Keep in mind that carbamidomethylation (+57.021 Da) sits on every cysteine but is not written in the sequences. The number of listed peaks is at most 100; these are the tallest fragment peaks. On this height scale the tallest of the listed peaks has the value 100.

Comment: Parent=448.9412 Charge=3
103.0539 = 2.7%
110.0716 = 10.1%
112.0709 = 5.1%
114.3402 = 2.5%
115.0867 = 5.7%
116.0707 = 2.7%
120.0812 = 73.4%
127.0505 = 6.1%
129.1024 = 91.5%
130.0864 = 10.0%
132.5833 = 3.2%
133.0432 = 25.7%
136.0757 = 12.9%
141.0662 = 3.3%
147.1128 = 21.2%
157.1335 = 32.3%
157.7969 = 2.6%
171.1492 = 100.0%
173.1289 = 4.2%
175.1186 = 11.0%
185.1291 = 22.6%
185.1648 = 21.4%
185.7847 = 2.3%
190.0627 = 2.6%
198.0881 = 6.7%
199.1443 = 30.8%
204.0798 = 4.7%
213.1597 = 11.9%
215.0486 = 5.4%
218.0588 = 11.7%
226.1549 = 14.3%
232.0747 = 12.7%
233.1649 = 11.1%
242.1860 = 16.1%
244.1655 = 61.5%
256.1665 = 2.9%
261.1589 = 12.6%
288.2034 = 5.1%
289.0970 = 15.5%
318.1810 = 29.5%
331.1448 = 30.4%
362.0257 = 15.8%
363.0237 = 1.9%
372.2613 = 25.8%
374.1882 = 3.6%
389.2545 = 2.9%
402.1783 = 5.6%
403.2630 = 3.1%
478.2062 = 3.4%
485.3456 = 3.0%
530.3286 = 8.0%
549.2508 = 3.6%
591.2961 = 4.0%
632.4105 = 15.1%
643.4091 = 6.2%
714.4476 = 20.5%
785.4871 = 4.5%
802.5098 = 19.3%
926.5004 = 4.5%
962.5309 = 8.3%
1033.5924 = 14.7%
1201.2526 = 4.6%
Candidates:
1. VVIACGLFLKPK [0.99]
Modified residues: only the fixed ones; Protein match: Oligopeptide/dipeptide ABC transporter ATP-binding protein (TPE_2511, S6A1Y3); Residues: 166-177; Order not fixed by the main ion series: A4-C5, G6-L7
Peak annotations: 147.1128 -> y1 +K, 244.1655 -> y2 +P, 372.2613 -> y3 +K, 485.3456 -> y4 +L, 632.4105 -> y5 +F, 802.5098 -> y7 +GL, 1033.5924 -> y9 +AC, 199.1443 -> b2 +VV, 129.1024 -> y1-H2O, 130.0864 -> y1-NH3, 226.1549 -> y2-H2O, 785.4871 -> y7-NH3, 171.1492 -> a2, 157.1335 -> int IA-CO, 185.1291 -> int IA, 185.1648 -> int VI-CO, 190.0627 -> int CG-CO, 204.0798 -> int AC-CO, 213.1597 -> int VI, 218.0588 -> int CG, 232.0747 -> int AC, 233.1649 -> int LF-CO, 242.1860 -> int LK, 261.1589 -> int LF, 289.0970 -> int ACG, 318.1810 -> int GLF, 331.1448 -> int CGL, 389.2545 -> int FLK, 402.1783 -> int IACG, 120.0812 -> Imm-F, 133.0432 -> Imm-C(cam)

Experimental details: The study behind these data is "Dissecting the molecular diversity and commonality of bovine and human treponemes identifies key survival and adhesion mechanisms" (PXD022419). Experimental condition: organism: Treponema pedis; material: cell pellet. The digest was prepared with trypsin. Recorded on Q Exactive.